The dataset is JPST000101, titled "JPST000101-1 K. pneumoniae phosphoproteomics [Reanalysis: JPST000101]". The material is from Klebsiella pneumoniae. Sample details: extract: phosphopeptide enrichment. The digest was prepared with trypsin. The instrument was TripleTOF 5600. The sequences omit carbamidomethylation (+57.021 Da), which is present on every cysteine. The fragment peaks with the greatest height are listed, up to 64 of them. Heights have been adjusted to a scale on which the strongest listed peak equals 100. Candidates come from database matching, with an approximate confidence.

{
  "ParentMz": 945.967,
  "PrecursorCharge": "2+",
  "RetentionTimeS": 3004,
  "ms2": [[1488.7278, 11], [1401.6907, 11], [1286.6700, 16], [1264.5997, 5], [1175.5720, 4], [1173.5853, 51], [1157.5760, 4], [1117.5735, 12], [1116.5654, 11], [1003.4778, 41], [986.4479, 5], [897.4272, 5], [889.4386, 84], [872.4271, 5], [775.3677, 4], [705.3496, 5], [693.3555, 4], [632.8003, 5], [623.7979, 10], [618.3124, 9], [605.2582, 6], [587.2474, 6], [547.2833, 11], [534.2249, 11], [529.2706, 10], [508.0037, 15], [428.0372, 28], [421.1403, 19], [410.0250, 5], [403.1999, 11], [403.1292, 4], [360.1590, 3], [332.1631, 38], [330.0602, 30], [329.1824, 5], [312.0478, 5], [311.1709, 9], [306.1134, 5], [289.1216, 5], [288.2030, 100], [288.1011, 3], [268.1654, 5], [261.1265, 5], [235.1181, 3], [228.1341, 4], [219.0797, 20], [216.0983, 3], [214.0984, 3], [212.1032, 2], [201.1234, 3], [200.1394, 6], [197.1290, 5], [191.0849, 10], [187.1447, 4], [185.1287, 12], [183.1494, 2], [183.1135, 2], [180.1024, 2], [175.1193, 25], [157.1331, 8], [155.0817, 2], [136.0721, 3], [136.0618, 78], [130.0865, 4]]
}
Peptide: AIM[+15.9949]ASDLGLNPSSAGSDIR
Assignment confidence: confident, 99%
Chemical formula: C77H131N23O30S; Calculated mass: 1889.9153 Da; Explained intensity: 65%; Bonds covered: 13 of 18; Precursor neutral mass: 1889.919 Da; Stretches of unproven order: A1-I2, S5-D6, P11-S12, G15-D17
Annotated peaks: [(157.1331, "a2"), (175.1193, "y1"), (185.1287, "b2"), (191.0849, "internal-M[+15.9949]A-CO"), (200.1394, "internal-LN-CO"), (212.1032, "internal-NP"), (216.0983, "internal-SAG"), (219.0797, "internal-M[+15.9949]A"), (228.1341, "internal-LN"), (261.1265, "internal-IM[+15.9949]"), (268.1654, "b3-CH4SO"), (288.1011, "internal-M[+15.9949]AS-H2O"), (288.2030, "y2"), (306.1134, "internal-M[+15.9949]AS"), (332.1631, "b3"), (403.1999, "b4"), (421.1403, "internal-M[+15.9949]ASD"), (529.2706, "y5-H2O"), (547.2833, "y5"), (587.2474, "b6-H2O"), (605.2582, "b6"), (618.3124, "y6"), (705.3496, "y7"), (775.3677, "b8"), (889.4386, "y9"), (986.4479, "y10-NH3"), (1003.4778, "y10"), (1116.5654, "y11"), (1117.5735, "y11 isotope"), (1173.5853, "y12"), (1286.6700, "y13")]